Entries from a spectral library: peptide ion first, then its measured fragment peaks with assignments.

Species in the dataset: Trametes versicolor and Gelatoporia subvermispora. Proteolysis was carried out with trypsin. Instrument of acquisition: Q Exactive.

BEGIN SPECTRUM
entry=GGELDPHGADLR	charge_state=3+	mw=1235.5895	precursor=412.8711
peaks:
110.072, 59 = immonium H
112.075, 5
115.050, 31 = b2
115.087, 5
116.071, 37
119.049, 5
120.081, 33
129.102, 20
130.050, 18
130.086, 6
131.081, 5
132.065, 6
136.076, 90
141.066, 11
141.102, 5
145.061, 6
146.060, 5
147.113, 16
149.071, 6
155.081, 6
156.077, 8
158.092, 5 = y1-NH3
159.076, 14
166.061, 26
166.086, 7
173.128, 39
175.120, 26 = y1
187.072, 18
187.108, 39
197.128, 21
199.071, 5
201.123, 15
207.125, 6
209.139, 5
215.139, 7
222.741, 5
223.108, 8
235.120, 25
237.133, 5
244.092, 8 = b3
280.156, 7
281.138, 14
288.203, 100 = y2
323.162, 6
334.678, 28 = y6(2+)
339.670, 31
349.083, 5
368.127, 5
374.198, 16 = y7-H2O(2+)
381.153, 13 = HGAD internal
383.201, 24 = y7(2+)
391.137, 6
395.088, 5
395.137, 6
402.247, 5
474.269, 5 = y4
478.206, 16 = PHGAD internal
531.290, 53 = y5
572.349, 6
573.356, 22
627.354, 5
659.390, 6
660.384, 25
668.352, 16 = y6
END SPECTRUM
Confidence: near certain

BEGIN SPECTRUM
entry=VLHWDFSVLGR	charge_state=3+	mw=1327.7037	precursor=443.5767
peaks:
110.072, 53 = immonium H
111.080, 6
112.087, 3 = immonium R-NH3
113.059, 8
115.075, 9
115.086, 6
116.070, 6
120.081, 81 = immonium F
121.101, 3
123.042, 36
123.081, 16
130.065, 8
137.058, 21
137.096, 7
138.065, 9
139.075, 10
153.091, 3
155.069, 14
158.092, 17 = y1-NH3
159.092, 12 = immonium W
159.112, 16 = SV-CO internal
166.062, 3
169.086, 3
172.108, 5
173.092, 3
173.116, 3 = y3(2+)
175.119, 39 = y1
179.106, 9
181.084, 13
183.063, 16
185.165, 13 = a2
187.108, 3 = SV internal
195.099, 11
197.078, 16
213.159, 3 = b2
215.114, 22 = y2-NH3
232.141, 45 = y2
234.123, 4
237.110, 18
251.126, 9
251.150, 15 = LH internal
253.140, 3
255.121, 18
296.152, 6 = HW-CO internal
302.113, 3 = WD internal
311.145, 11
324.145, 12 = HW internal
326.166, 4 = b5(2+)
328.197, 10 = y3-NH3
332.209, 3 = b3-H2O
345.225, 100 = y3
350.219, 43 = b3
369.188, 16
377.192, 9
385.703, 3
421.163, 7
439.172, 21 = HWD internal
531.325, 27 = y5
552.257, 10 = LHWD internal
651.323, 22 = b5
678.394, 3 = y6
768.349, 3
798.398, 7 = b6
867.421, 6 = b7-H2O
END SPECTRUM
Confidence: near certain

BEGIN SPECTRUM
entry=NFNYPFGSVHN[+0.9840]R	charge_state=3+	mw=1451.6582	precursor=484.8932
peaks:
110.072, 10 = immonium H
116.070, 2
120.081, 100 = immonium F
129.102, 3
130.065, 18
136.076, 53 = immonium Y
139.073, 2
146.060, 7
156.077, 3
172.076, 5
175.087, 20
175.119, 41 = y1
191.034, 2
197.045, 22
206.057, 3
209.045, 8
209.078, 12
214.106, 9 = y3(2+)
217.098, 21
217.134, 31 = PF-CO internal
219.029, 2
223.094, 3
233.092, 6
234.124, 45 = a2
245.092, 14 = b2-NH3
245.129, 10 = PF internal
250.118, 27
262.119, 21 = b2
267.120, 9
272.103, 3
290.145, 6 = y2
302.151, 6 = PFG internal
319.081, 3
321.062, 2
325.162, 11
335.667, 7 = y6(2+)
342.108, 3
361.092, 3
371.076, 6
371.172, 3
376.164, 6 = b3
389.088, 6
390.143, 3
399.072, 9
403.102, 33
407.173, 3
409.201, 9 = y7(2+)
410.176, 3 = y3-NH3
417.081, 12
418.141, 5
427.205, 22 = y3
435.169, 3
449.109, 8
457.728, 19 = y8(2+)
466.280, 2
526.273, 10 = y4
613.304, 10 = y5
652.317, 2 = y6-H2O
653.303, 3 = y6-NH3
670.327, 58 = y6
740.342, 3
800.371, 6 = y7-NH3
817.394, 45 = y7
914.448, 40 = y8
END SPECTRUM
Confidence: near certain